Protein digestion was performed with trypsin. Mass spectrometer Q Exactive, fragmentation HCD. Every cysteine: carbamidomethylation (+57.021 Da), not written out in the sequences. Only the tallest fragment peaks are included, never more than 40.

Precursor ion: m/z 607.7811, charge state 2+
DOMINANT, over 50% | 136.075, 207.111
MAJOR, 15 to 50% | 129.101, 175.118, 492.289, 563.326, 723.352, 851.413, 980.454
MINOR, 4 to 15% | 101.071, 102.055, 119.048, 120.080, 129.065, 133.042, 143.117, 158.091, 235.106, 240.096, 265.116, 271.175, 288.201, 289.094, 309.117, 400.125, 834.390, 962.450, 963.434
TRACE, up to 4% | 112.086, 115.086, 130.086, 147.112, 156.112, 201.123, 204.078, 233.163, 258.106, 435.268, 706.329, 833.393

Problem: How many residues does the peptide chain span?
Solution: Residue count: 10.

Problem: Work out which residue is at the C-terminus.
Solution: That is arginine (R).

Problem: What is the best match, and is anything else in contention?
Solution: AYEQCAGFLR
Probability correct: 99%

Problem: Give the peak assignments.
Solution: Imm-Q 101.07, Imm-E 102.06, Imm-R-NH3 112.09, Imm-F 120.08, internal AG 129.07, Imm-C(cam) 133.04, Imm-Y 136.08, y1-NH3 158.09, y1 175.12, a2 207.11, b2 235.11, internal EQ-H2O 240.10, internal EQ 258.11, y2-NH3 271.18, y2 288.20, internal QC 289.09, y3 435.27, y4 492.29, y5 563.33, y6-NH3 706.33, y6 723.35, y7-NH3 834.39, y7 851.41, y8-H2O 962.45, y8-NH3 963.43, y8 980.45

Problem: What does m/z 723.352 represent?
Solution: Identity of m/z 723.352: y6 - the last 6 residues (CAGFLR), charge 1+.